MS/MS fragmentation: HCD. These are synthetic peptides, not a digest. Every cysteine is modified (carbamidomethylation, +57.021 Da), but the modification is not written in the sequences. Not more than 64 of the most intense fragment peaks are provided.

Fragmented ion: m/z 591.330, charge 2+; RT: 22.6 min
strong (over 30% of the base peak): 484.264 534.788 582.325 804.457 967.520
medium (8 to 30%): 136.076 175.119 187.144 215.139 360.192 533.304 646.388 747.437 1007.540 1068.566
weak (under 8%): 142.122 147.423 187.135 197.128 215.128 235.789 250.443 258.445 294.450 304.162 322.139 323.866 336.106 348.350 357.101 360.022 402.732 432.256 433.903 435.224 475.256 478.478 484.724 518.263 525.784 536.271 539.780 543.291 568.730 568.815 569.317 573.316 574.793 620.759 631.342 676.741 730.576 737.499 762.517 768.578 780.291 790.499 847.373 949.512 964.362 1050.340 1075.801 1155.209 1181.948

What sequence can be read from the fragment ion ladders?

The precursor ion (m/z 591.330, charge 2+) has a neutral mass of 1180.645 Da.

With water plus a proton (19.018) as the starting point, the y ladder from the C-terminus reads:
y1 175.119: +156.101 = R
y2 304.162: +129.043 = E
y3 432.256: +128.094 = K
y4 533.304: +101.048 = T
y5 646.388: +113.084 = L/I
y6 747.437: +101.049 = T
y7 804.457: +57.020 = G
y8 967.520: +163.063 = Y
y9 1068.566: +101.046 = T
Final y -> MH+: 113.09 = L/I

b ladder as read from the N-terminus, with a proton (1.007) as the base:
b2 215.139: +214.132 = a gap (could be L/I + T, in either order)
b4 435.224: +220.085 = a gap (could be G + Y, in either order)
b5 536.271: +101.047 = T
b ion 1007.540: +471.269 = residues left unassigned
Step from the final b ion to the whole peptide (MH+ - H2O): 156.10 = R

Spectrum assigned to ITYGTITKER (calc. 1180.645 Da). The masses do not tell L from I, so that choice is not read from the ladders.

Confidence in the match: confident
Interpreted peaks:
175.119,y1
304.162,y2
432.256,y3
533.304,y4
646.388,y5
747.437,y6
804.457,y7
402.732,y7 2+
967.520,y8
484.264,y8 2+
1068.566,y9
534.788,y9 2+
215.139,b2
435.224,b4
536.271,b5
1007.540,b9
949.512,y8-H2O
475.256,y8-H2O 2+
525.784,y9-H2O 2+
197.128,b2-H2O
360.192,b3-H2O
518.263,b5-H2O
631.342,b6-H2O
187.144,a2
582.325,p-H2O 2+
322.139,int TYG
136.076,imm. Y